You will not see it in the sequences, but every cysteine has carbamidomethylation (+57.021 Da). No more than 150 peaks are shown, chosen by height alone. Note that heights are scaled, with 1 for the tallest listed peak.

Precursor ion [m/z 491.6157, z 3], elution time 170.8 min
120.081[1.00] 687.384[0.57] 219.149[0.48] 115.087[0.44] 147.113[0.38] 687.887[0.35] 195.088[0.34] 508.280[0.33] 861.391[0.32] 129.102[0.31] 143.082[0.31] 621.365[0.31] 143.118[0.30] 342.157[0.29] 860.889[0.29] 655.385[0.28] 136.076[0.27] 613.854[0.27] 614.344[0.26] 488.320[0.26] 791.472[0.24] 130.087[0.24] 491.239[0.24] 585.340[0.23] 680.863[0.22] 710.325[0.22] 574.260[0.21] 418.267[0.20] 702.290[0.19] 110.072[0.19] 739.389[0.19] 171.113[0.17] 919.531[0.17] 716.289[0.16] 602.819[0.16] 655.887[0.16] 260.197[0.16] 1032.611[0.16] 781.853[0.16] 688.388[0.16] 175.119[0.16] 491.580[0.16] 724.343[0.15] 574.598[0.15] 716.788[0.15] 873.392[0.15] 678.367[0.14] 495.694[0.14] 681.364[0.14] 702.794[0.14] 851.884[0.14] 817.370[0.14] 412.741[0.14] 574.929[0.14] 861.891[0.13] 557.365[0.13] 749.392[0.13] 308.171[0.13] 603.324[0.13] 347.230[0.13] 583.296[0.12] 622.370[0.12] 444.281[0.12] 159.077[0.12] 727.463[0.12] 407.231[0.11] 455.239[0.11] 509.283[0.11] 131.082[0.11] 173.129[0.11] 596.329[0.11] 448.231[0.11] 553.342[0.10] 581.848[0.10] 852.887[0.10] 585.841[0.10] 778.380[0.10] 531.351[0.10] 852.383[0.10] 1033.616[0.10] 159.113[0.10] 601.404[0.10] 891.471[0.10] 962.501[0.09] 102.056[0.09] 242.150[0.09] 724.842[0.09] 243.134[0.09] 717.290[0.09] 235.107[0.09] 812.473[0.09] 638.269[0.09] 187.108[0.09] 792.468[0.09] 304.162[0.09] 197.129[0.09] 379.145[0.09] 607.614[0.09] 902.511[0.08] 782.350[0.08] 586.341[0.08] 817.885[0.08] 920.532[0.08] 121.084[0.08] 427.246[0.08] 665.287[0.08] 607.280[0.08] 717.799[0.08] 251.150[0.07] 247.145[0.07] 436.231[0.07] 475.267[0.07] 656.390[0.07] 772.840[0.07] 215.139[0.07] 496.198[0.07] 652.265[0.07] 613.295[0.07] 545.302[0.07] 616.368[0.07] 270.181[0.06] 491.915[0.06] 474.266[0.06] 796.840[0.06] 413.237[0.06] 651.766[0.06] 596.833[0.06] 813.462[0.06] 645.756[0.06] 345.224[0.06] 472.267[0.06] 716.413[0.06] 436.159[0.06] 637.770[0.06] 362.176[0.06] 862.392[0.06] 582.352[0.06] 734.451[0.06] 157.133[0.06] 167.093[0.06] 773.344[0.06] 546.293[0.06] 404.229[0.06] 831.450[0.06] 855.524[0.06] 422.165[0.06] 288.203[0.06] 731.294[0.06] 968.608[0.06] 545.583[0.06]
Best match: VFGHLQGLLTM(+15.99)IK 99%
Formula: C68H113N17O17S
Theoretical neutral mass: 1471.8221 Da
Share of listed intensity explained: 40%
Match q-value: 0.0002
Neutral mass: 1471.825 Da
Residues whose order the peaks leave open: none
Fragment annotation:
110.072  Imm-H
120.081  Imm-F
121.084  Imm-F isotope
129.102  y1-18
130.087  y1-17
147.113  y1
219.149  a2
247.145  b2
260.197  y2
304.162  b3
308.171  int. GHL
342.157  int. FGH
362.176  int. LTM(+15.99)
407.231  y3
436.231  int. GHLQ
444.281  y4-64
455.239  int. FGHL
508.280  y4
509.283  y4 isotope
553.342  y10-64^2
557.365  y5-64
581.848  y11-64^2
582.352  y11-64^2 isotope
585.340  y10^2
585.841  y10^2 isotope
586.341  y10^2 2nd isotope
613.854  y11^2
621.365  y5
622.370  y5 isotope
655.385  y12-64^2
655.887  y12-64^2 isotope
656.390  y12-64^2 2nd isotope
687.384  y12^2
687.887  y12^2 isotope
688.388  y12^2 2nd isotope
734.451  y6
739.389  b7
791.472  y7
902.511  y8-17
919.531  y8
920.532  y8 isotope
1032.611  y9
1033.616  y9 isotope

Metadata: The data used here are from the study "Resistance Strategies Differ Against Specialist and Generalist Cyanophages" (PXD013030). The sample: organism: Synechococcus; treatment: cyanophage infection. Protease used: trypsin. Fragmentation: HCD; instrument: Q Exactive.